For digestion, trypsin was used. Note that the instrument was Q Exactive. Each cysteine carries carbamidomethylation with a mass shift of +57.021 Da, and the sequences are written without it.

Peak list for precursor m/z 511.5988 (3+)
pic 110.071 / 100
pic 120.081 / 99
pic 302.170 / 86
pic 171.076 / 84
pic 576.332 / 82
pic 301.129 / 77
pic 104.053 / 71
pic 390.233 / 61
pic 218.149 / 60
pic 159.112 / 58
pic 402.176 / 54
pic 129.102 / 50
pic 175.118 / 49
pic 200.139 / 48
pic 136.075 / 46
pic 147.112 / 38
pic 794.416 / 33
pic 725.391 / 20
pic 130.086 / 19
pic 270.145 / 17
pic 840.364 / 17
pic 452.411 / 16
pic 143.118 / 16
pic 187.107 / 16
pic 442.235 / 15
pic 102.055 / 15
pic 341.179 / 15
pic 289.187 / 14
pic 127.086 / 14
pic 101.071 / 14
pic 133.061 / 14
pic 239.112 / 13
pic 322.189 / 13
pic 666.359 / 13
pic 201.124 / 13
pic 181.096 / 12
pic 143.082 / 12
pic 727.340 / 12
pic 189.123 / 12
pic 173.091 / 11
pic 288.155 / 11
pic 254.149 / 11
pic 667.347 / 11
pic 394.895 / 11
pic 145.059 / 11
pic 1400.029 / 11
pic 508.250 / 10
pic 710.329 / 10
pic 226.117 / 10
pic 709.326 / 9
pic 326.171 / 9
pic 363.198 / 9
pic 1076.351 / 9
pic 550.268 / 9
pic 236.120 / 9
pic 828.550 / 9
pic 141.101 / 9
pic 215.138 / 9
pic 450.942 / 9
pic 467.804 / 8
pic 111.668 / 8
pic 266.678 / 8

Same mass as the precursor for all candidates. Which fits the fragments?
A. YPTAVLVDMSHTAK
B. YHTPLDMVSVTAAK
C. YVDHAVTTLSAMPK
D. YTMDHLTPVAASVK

YHTPLDMVSVTAAK, choice B.

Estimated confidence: 0.99
Assignments:
147.112 → y1
218.149 → y2
289.187 → y3
390.233 → y4
576.332 → y6
301.129 → b2
402.176 → b3
727.340 → b6
129.102 → y1-H2O
130.086 → y1-NH3
200.139 → y2-H2O
201.124 → y2-NH3
187.107 → y4-NH3++
709.326 → b6-H2O
840.364 → b7-H2O
143.082 → internal AA
173.091 → internal TA
239.112 → internal HT
270.145 → internal SVT-H2O
288.155 → internal SVT
326.171 → internal PLD
104.053 → immonium M
110.071 → immonium H
136.075 → immonium Y